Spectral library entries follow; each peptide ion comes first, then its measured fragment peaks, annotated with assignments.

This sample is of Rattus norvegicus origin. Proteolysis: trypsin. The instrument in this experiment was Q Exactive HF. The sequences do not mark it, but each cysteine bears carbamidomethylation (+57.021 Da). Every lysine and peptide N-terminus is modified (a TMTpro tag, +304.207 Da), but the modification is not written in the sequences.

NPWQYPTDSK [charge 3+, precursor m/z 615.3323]
110.0712 [1734]
119.0491 [483]
120.0808 [875]
136.0757 [9999] (imm Y)
155.0815 [483]
159.0917 [1194] (imm W)
171.1128 [697] (PT-CO internal)
175.1189 [649]
181.0971 [925] (PT-H2O internal)
190.0531 [418]
199.1077 [552] (PT internal)
230.1702 [1067]
233.1803 [443]
256.1444 [415] (PW-CO internal)
284.1392 [992] (PW internal)
292.1293 [691] (QY internal)
305.2144 [1507] (tag ion)
316.7062 [564]
323.2251 [1183]
388.2881 [676]
412.1982 [455] (PWQ internal)
419.2574 [7245] (b1)
440.2828 [725]
450.3172 [399]
451.3200 [5283] (y1)
468.2777 [1110]
516.3100 [1110] (b2)
521.3547 [431]
522.3571 [4011]
538.3521 [2407] (y2)
565.3369 [514]
587.3505 [427]
633.3895 [1211]
650.4161 [1000]
653.3793 [2229] (y3)
657.3674 [452]
674.3947 [4880] (a3)
677.4159 [537]
701.3903 [760]
702.3898 [3405] (b3)
719.4183 [691]
736.4150 [427] (y4-H2O)
754.4273 [2739] (y4)
756.2798 [1733]
764.4113 [835]
802.4530 [684] (a4)
813.4784 [723]
820.2778 [4062]
830.4477 [3457] (b4)
833.4687 [771] (y5-H2O)
851.4796 [5595] (y5)
869.3634 [1465]
933.3619 [4123]
940.4370 [1172]
965.5176 [409] (a5)
968.4324 [1758]
993.5114 [637] (b5)
1004.4356 [1335]
1014.5432 [989] (y6)
1032.4303 [3300]
1103.5018 [497]
1131.4954 [475]
1195.4937 [460]
1228.7600 [1323]
Certainty: firm, 99%

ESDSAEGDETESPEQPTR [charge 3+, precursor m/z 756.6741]
145.0610 [237] (GD-CO internal)
173.0555 [668] (GD internal)
175.1188 [964] (y1)
185.0920 [418] (SP internal)
195.0762 [322]
199.1078 [540] (PT internal)
201.0868 [561] (AE internal)
203.1024 [374] (ET-CO internal)
213.0869 [759] (ET-H2O internal)
217.0815 [279] (ES internal)
227.1025 [649] (PE internal)
230.1704 [280]
231.0975 [612] (ET internal)
244.1289 [250]
245.0767 [699] (DE internal)
284.0877 [737] (EGD-H2O internal)
302.0982 [1008] (EGD internal)
305.2142 [241] (tag ion)
323.2249 [252]
328.1132 [326]
355.1610 [1183] (PEQ internal)
356.1927 [730] (y3-NH3)
362.1770 [245]
373.2191 [4148] (y3)
385.1352 [322]
434.2569 [1503] (b1)
442.1924 [335] (SPEQ internal)
484.2498 [472] (y4-NH3)
501.2775 [2168] (y4)
514.1777 [241]
521.2890 [485] (b2)
630.3206 [843] (y5)
636.3157 [3242] (b3)
695.3541 [321] (a4)
705.3369 [2851] (b4-H2O)
710.3466 [330] (y6-NH3)
723.3478 [4489] (b4)
727.3730 [9999] (y6)
766.3895 [1189] (a5)
776.3741 [2248] (b5-H2O)
794.3845 [6772] (b5)
797.3813 [310] (y7-NH3)
814.4048 [8217] (y7)
895.4309 [547] (a6)
923.4276 [5546] (b6)
943.4473 [4709] (y8)
980.4489 [1720] (b7)
1026.4835 [366] (y9-H2O)
1044.4952 [4047] (y9)
1077.4661 [514] (b8-H2O)
1095.4764 [2824] (b8)
1155.5284 [562] (y10-H2O)
1173.5361 [986] (y10)
1206.5042 [315] (b9-H2O)
1224.5190 [1265] (b9)
1288.5675 [684] (y11)
1289.5458 [246]
1307.5593 [834] (b10-H2O)
1325.5647 [295] (b10)
1327.5796 [434] (y12-H2O)
1345.5867 [1133] (y12)
1454.6101 [501] (b11)
1512.9261 [369]
1541.6477 [359] (b12)
Certainty: firm, 99%